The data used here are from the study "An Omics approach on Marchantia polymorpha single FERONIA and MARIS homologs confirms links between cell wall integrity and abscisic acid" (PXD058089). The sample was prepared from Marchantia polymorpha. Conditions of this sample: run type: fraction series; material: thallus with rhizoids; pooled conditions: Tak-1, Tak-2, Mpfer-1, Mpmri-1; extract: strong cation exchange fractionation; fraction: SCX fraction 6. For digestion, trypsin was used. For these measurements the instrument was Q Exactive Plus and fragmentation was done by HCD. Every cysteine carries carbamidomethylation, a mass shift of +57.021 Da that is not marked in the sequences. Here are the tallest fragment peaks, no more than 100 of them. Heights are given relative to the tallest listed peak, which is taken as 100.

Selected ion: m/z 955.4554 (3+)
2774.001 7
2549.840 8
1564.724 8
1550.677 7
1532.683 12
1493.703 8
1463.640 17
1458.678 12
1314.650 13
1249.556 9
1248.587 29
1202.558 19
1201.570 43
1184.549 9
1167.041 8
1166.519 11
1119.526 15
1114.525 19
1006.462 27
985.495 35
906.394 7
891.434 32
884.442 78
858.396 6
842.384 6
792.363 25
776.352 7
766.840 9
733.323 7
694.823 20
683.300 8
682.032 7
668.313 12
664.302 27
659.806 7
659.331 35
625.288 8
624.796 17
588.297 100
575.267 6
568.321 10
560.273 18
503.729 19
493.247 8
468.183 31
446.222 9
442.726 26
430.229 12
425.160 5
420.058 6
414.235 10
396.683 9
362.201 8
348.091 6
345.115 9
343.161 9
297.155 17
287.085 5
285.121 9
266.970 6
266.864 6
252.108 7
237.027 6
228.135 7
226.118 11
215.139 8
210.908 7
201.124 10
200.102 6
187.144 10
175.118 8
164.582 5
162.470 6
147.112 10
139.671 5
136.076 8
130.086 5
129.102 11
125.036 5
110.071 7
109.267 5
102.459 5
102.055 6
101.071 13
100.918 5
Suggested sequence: HNTDPVQVDLESAGSLSETPQAPENTK
Conf.: firm, 99%
Modifications: none; Theoretical neutral mass: 2863.3472 Da; Bond coverage: 19 of 26
Annotated peaks:
101.07  Imm-Q
102.06  Imm-E
110.07  Imm-H
129.10  y_1-H2O+
130.09  y_1-NH3+
147.11  y_1+
200.10  int(QA)
201.12  int(SL)
226.12  int(PQ)
228.14  int(VQ)
252.11  b_2+
297.16  int(PQA)
343.16  int(QVD)
362.20  y_3+
396.68  b_7++
442.73  y_8++
446.22  b_8++
468.18  b_4+
493.25  y_9++
503.73  b_9++
560.27  b_10++
588.30  y_5+
624.80  b_11++
659.33  y_6+
659.81  b_12-NH3++
664.30  b_6+
668.31  b_12++
694.82  b_13-H2O++
766.84  b_15-H2O++
792.36  b_7+
884.44  y_8+
891.43  b_8+
985.50  y_9+
1006.46  b_9+
1114.53  y_10+
1119.53  b_10+
1184.55  y_11-NH3+
1201.57  y_11+
1248.59  b_11+
1314.65  y_12+
1458.68  y_14+
1532.68  b_15-H2O+